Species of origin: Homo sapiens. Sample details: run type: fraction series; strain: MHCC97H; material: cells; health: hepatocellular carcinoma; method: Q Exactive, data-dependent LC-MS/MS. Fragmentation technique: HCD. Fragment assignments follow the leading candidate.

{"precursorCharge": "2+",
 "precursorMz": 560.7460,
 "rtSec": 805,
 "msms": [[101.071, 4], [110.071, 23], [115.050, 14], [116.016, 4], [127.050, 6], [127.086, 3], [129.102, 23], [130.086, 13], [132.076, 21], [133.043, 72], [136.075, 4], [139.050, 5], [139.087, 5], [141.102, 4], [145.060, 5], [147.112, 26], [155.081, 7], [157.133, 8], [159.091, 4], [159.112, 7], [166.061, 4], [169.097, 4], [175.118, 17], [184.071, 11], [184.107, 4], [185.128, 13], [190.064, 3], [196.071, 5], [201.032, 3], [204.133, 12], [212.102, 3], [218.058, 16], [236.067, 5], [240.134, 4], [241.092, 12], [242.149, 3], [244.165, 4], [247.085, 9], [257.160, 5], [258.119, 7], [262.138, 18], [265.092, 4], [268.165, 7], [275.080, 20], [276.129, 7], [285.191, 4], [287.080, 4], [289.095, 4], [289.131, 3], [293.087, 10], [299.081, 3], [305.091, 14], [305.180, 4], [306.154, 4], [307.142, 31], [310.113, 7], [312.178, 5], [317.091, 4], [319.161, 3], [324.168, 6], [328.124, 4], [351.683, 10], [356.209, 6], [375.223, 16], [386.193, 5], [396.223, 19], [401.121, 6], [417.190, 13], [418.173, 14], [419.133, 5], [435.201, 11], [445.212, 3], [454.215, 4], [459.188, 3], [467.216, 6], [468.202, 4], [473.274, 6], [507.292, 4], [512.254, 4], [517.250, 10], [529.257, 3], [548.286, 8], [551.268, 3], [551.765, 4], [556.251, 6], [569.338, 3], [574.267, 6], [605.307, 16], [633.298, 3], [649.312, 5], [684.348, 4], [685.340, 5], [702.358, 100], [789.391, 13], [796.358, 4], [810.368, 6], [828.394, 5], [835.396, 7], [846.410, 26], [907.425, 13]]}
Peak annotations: 101.07: Q immonium; 115.05: b_2+; 129.10: y_1-H2O+; 130.09: y_1-NH3+; 133.04: C(cam) immonium; 147.11: y_1+; 247.09: a_3+; 268.17: internal PGL; 275.08: b_3+; 287.08: internal C[Carbamidomethyl]GS-H2O; 289.13: y_2-H2O+; 305.09: internal C[Carbamidomethyl]GS; 307.14: y_2+; 351.68: y_6++; 386.19: y_7-H2O++; 396.22: internal PGLQ; 401.12: b_5-H2O+; 417.19: y_3-H2O+; 418.17: y_3-NH3+; 419.13: b_5+; 435.20: y_3+; 548.29: y_4+; 556.25: internal PGLQC[Carbamidomethyl]; 605.31: y_5+; 702.36: y_6+; 789.39: y_7+; 828.39: y_8-H2O+; 846.41: y_8+
Candidate: GGC[Carbamidomethyl]GSPGLQC[Carbamidomethyl]K [very high]
Mods: carbamidomethylation on C3 and carbamidomethylation on C10; Molecular formula: C43H73N15O16S2; Error: -2.4 ppm; Share of listed intensity explained: 52%; Bond coverage: 9 of 10; Source protein: Inactive tyrosine-protein kinase PRAG1 (PRAG1, Q86YV5); Location: 903-913; Stretches of unproven order: none